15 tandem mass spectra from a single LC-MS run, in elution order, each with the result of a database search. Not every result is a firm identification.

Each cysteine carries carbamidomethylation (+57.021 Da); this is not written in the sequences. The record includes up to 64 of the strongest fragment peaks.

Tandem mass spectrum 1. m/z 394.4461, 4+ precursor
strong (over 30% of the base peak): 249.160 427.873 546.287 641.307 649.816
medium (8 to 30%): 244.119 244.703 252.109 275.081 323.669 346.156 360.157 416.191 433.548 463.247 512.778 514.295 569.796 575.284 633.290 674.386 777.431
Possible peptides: not identified
Measured neutral mass: 1573.755 Da

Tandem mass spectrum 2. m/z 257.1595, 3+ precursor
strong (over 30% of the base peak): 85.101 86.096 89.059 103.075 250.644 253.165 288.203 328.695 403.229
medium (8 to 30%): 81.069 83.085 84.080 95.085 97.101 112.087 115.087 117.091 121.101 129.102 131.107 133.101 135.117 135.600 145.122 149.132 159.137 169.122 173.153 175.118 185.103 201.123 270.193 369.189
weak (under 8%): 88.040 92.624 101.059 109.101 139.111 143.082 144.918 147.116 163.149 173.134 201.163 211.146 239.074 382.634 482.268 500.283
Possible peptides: unidentified
Measured neutral mass: 768.457 Da

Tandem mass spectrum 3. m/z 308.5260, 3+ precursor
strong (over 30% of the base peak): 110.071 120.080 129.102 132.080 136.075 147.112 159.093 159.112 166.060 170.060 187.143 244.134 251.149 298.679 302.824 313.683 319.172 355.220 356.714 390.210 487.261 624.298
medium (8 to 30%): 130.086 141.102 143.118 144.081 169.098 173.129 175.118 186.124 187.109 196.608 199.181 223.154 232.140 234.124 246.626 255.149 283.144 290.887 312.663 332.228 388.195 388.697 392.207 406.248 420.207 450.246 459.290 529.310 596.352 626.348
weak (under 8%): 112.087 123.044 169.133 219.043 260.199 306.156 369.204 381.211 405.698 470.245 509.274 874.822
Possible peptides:
1) TIIHQAIK: 0.90
Explained intensity: 23% | Cleavages seen: 5 of 7 | Measured neutral mass: 922.556 Da
Fragment assignments:
110.071	imm. H
129.102	y1-H2O
130.086	y1-NH3
147.112	y1
187.143	a2
260.199	y2
298.679	y5(2+)
355.220	y6(2+)
459.290	y4
596.352	y5

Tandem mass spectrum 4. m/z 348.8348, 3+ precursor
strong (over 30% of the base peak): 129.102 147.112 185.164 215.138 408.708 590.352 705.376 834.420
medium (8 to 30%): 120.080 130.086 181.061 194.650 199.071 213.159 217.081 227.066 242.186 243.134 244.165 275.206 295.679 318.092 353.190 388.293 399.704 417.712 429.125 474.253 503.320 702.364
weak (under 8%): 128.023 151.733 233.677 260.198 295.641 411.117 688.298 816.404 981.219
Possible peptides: not identified
Measured neutral mass: 1043.483 Da
Some peaks fit a peptide that may have been co-isolated: VLEDSDLKK (3+), giving y1 147.112, b2 213.159, y2 275.206, y3 388.293, y4 503.320, y5 590.352, y6 705.376, y7 834.420

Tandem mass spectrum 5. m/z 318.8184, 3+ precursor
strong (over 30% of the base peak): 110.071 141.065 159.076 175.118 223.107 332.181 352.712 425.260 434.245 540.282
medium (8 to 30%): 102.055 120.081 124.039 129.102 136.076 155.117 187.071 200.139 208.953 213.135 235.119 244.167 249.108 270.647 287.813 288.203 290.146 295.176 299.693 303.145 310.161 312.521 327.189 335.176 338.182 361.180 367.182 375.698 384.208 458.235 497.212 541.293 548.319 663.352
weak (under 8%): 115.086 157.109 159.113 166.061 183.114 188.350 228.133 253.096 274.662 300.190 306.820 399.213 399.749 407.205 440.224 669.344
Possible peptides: none found
Measured neutral mass: 953.433 Da

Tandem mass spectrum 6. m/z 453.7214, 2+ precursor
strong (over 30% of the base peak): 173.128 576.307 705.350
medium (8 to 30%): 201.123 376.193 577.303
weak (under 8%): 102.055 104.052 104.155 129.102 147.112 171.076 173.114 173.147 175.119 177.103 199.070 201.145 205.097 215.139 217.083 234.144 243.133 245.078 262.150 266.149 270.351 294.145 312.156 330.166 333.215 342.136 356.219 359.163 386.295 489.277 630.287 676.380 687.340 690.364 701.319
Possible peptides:
1) ESLDEVSK: 0.80
Measured neutral mass: 905.428 Da
Fragment assignments:
102.055	a1
129.102	y1-H2O
147.112	y1
199.070	b2-H2O
217.083	b2
234.144	y2
312.156	b3-H2O
330.166	b3
333.215	y3
690.364	y6
Further peaks fit a co-eluting peptide: SLESINSR (2+), giving y1 175.119, b2 201.123, y2 262.150, y3 376.193, y4 489.277, y5 576.307, y6 705.350

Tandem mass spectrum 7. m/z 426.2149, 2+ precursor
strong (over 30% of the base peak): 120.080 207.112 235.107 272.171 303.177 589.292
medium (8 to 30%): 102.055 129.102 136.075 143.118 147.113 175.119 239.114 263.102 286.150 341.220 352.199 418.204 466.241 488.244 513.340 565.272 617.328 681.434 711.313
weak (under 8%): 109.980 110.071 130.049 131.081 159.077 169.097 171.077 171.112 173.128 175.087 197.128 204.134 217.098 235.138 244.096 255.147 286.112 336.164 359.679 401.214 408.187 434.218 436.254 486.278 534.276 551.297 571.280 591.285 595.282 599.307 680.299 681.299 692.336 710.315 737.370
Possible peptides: no peptide assigned
Measured neutral mass: 850.415 Da

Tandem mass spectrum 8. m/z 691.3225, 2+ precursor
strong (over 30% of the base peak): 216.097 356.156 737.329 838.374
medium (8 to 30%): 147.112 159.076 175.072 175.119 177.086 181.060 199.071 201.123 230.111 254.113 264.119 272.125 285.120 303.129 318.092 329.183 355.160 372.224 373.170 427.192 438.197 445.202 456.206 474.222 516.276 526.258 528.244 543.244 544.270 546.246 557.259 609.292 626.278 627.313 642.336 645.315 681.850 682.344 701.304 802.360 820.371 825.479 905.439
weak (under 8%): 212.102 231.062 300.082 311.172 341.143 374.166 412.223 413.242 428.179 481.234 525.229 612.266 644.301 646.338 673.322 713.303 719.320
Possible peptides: none found
Measured neutral mass: 1380.630 Da

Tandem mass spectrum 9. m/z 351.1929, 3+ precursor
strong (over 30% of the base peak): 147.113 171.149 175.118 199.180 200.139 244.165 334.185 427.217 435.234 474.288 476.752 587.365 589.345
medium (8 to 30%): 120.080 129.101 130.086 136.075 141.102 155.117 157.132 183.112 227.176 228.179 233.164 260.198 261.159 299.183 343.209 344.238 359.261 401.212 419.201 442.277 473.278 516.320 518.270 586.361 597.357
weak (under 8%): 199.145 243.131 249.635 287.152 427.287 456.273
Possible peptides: not identified
Measured neutral mass: 1050.557 Da

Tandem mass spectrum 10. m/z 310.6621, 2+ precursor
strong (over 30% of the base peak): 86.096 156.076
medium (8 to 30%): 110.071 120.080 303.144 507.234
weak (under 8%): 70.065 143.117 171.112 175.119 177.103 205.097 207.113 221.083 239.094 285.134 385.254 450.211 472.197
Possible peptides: no peptide assigned
Measured neutral mass: 619.310 Da

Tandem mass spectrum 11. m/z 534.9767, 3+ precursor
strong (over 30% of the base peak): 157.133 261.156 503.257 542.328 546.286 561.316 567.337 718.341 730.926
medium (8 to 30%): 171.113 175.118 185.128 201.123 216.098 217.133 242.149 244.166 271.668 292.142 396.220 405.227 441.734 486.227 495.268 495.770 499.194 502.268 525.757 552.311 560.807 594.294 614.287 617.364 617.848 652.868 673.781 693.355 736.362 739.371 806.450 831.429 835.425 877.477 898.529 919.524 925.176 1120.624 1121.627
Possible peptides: unknown
Measured neutral mass: 1601.908 Da

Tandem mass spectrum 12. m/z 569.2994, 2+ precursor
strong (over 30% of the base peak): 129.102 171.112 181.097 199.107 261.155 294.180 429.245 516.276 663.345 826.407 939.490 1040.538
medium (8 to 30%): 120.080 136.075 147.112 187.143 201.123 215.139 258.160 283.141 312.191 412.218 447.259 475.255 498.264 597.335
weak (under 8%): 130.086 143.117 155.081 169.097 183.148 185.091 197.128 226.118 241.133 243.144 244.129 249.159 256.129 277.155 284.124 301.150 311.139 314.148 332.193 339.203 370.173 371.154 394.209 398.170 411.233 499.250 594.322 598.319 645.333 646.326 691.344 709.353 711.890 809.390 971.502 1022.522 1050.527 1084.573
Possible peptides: no confident match
Measured neutral mass: 1136.584 Da

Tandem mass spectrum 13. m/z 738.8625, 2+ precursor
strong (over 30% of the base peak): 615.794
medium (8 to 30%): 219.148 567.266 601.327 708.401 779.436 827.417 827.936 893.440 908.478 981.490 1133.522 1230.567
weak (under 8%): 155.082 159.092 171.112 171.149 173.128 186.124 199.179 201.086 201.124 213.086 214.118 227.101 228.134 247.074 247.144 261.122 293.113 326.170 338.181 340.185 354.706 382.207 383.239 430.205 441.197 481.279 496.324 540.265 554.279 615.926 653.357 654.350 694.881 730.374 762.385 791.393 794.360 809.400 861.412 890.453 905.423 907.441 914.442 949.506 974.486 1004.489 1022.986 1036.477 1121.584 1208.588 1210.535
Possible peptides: unassigned
Measured neutral mass: 1475.710 Da
Some peaks fit a peptide that may have been co-isolated: VPDLDISSPGINVEAPDIHVK (3+), giving y3 383.239, y4 496.324, b5 540.265, y6 708.401, y7 779.436, b8 827.417, y8 908.478, b10 981.490

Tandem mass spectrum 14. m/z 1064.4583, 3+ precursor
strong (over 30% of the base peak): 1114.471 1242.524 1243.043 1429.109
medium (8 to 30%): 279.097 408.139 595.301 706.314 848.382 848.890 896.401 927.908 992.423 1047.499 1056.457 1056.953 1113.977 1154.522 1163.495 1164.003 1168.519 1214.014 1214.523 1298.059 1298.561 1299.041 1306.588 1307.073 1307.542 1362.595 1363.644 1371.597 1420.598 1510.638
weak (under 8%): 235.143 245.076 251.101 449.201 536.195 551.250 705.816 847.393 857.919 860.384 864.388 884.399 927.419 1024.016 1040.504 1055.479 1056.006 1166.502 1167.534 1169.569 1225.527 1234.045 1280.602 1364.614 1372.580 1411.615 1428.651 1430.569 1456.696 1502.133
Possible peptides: unknown
Measured neutral mass: 3190.353 Da

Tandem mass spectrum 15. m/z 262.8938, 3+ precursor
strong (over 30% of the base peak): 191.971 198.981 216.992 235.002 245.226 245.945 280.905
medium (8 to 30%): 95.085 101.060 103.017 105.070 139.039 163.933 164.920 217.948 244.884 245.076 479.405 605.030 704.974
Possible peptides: unassigned
Measured neutral mass: 785.660 Da

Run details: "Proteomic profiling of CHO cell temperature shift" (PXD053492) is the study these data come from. Sampled organism(s): Cricetulus griseus. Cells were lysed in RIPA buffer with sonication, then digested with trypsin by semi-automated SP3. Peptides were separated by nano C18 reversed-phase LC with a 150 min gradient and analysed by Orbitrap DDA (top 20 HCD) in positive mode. Conditions of this sample: strain: CHO-K1 (monoclonal antibody producing); material: cells; medium: SFM-II; treatment: temperature shift to 31 °C. Digestion was done with trypsin. Fragmentation: HCD; instrument: Orbitrap Eclipse.